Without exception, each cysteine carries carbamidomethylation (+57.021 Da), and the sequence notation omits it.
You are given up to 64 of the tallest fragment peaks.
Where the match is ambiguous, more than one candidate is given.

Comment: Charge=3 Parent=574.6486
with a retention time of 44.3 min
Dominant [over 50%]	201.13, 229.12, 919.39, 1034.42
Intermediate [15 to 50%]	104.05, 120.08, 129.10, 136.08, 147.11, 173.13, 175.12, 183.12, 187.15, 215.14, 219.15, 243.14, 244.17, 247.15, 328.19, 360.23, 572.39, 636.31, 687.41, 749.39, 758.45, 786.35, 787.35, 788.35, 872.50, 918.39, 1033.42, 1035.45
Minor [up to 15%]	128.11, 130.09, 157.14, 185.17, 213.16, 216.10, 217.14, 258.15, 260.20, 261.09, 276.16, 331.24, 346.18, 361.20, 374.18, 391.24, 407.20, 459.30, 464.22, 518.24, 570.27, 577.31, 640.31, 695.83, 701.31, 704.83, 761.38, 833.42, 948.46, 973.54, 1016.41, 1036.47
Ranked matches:
1) ATKGDYLTNADIQALK, near certain, 99%
Chemical formula: C75H124N20O26 | Theoretical neutral mass: 1720.8996 Da | Error: +14.2 ppm | Share of listed intensity explained: 22% | Bond coverage: 10 of 15 | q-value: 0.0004 | Protein match: ABC transporter permease (RAK27_02265, A0AAW9JVH0) | Protein's organism: Carnobacterium maltaromaticum | Neutral mass: 1720.924 Da
Labelled peaks: 129.10 is y1-H2O | 130.09 is y1-NH3 | 136.08 is Imm-Y | 147.11 is y1 | 260.20 is y2 | 331.24 is y3 | 459.30 is y4 | 572.39 is y5 | 636.31 is b6 | 687.41 is y6 | 749.39 is b7 | 758.45 is y7 | 833.42 is b8-NH3 | 872.50 is y8 | 973.54 is y9

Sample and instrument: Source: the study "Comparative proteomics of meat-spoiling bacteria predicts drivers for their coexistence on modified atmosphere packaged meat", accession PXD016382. The sample: material: bacterial cells; medium: meat simulation medium; time: exponential growth phase. Digestion was done with trypsin. Acquisition: HCD on Q Exactive HF-X.